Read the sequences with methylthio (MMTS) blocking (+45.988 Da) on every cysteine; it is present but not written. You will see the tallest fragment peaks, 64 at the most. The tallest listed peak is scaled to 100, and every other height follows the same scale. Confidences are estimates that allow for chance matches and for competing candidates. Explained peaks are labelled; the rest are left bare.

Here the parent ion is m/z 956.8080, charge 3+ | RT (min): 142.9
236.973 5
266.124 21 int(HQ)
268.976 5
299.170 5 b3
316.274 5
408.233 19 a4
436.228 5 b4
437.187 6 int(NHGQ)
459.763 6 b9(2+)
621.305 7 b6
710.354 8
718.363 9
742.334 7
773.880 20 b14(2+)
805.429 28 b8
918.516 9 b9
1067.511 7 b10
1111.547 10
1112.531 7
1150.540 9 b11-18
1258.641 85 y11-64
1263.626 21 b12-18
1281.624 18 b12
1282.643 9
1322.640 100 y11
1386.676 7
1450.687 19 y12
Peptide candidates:
- LANHGQAILCTIHQPSAILM(ox)QEFDR - 0.90
Mods: oxidation on M20
Mass error: +4.9 ppm
Intensity explained: 85%
Bonds covered: 9 of 24
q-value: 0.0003
Species: Saccharomyces cerevisiae
Order not shown by the fragments: L1-N3, G5-Q6, A7-I8, T11-I12, P15-R25

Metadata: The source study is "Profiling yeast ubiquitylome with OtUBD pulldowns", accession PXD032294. Species of origin: Saccharomyces cerevisiae. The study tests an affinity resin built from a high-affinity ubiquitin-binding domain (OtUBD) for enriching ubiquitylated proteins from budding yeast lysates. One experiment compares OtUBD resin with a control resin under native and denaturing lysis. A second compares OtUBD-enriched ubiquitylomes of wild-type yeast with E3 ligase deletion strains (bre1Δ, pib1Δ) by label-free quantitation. Experimental condition: material: whole cell lysate, affinity pulldown eluate; medium: YPD; time: mid-exponential phase. Protein cleavage by trypsin. The instrument used was Q Exactive.